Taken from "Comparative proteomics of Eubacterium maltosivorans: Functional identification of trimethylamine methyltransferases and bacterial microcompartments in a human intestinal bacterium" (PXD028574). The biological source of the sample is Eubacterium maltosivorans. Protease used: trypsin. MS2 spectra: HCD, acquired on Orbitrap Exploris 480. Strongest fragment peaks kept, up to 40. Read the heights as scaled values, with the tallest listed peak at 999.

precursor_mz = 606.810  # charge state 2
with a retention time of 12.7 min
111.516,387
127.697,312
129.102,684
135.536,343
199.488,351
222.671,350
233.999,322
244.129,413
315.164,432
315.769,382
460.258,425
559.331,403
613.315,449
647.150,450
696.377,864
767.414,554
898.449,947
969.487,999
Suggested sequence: DKAMAHVNAGAK (highly likely)
Modifications: none; Chemical formula: C50H85N17O16S; Theoretical neutral mass: 1211.6081 Da; Explained intensity: 59%; Backbone bonds with an ion: 5 of 11; From protein: Glyceraldehyde-3-phosphate dehydrogenase (gap, A0A4P9CD46); Residues: 106-117
Assigned peaks: 129.10 = y1-H2O | 244.13 = b2 | 315.16 = b3 | 460.26 = y5 | 696.38 = y7 | 767.41 = y8 | 898.45 = y9 | 969.49 = y10